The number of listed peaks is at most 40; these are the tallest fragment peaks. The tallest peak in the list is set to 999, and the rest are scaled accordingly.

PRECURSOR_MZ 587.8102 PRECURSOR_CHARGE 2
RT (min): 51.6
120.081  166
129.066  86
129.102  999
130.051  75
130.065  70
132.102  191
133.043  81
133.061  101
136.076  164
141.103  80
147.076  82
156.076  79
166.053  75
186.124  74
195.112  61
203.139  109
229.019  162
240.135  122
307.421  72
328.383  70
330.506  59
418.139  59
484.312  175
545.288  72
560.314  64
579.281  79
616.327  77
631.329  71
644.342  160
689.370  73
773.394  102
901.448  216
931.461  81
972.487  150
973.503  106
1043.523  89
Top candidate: KEIIC(+57.02)EQAAI - 0.99
Mods: carbamidomethylation on C5 | Molecular formula: C50H87N13O17S | Calculated mass: 1173.6064 Da | Bond coverage: 6 of 9 | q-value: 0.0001 | Protein match: Exocyst complex component 4 (EXOC4, Q96A65) | Position in protein: 953-962 | Precursor neutral mass: 1173.606 Da | Order not shown by the fragments: K1-I4
Peak labels: 132.102 [y1]; 133.043 [imm C(cam)]; 203.139 [y2]; 240.135 [b2-H2O]; 418.139 [int(C(+57.02)EQ)]; 484.312 [b4]; 644.342 [b5]; 773.394 [b6]; 901.448 [b7]; 972.487 [b8]; 1043.523 [b9]

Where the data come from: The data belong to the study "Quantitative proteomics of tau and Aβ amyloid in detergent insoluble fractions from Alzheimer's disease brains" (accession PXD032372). Taxon: Homo sapiens. Recorded for this sample: material: frontal cortex; clinical group: Alzheimer's disease. Proteolysis was carried out with Lys-N. Fragment spectra were generated by HCD and measured on Orbitrap Eclipse.